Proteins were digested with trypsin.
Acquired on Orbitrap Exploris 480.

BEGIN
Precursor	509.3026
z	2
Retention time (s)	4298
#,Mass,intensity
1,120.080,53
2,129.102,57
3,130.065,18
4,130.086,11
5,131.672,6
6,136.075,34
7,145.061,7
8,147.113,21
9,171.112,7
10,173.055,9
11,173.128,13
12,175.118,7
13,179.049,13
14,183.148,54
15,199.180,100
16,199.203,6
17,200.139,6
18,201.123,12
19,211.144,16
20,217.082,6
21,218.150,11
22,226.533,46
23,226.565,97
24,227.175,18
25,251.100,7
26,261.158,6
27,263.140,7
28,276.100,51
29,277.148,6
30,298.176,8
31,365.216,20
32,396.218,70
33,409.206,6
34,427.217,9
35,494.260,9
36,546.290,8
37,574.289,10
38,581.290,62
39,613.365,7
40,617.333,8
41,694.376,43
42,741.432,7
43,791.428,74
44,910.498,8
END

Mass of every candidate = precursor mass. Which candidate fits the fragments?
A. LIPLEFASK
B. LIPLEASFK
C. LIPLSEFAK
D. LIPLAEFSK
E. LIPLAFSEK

C fits best.

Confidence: 99%
Peak annotations:
a2+: 199.180
y7+: 791.428
y7++: 396.218
y5+: 581.290
y1-H2O+: 129.102
int(IP-CO): 183.148
imm. F: 120.080
y6+: 694.376
y1+: 147.113
y3+: 365.216
b2+: 227.175
int(IP): 211.144
y2-NH3+: 201.123
y1-NH3+: 130.086
y2+: 218.150
int(PLSEF): 574.289
y4+: 494.260
int(PLSE): 427.217
int(PLS): 298.176
y2-H2O+: 200.139
int(SE): 217.082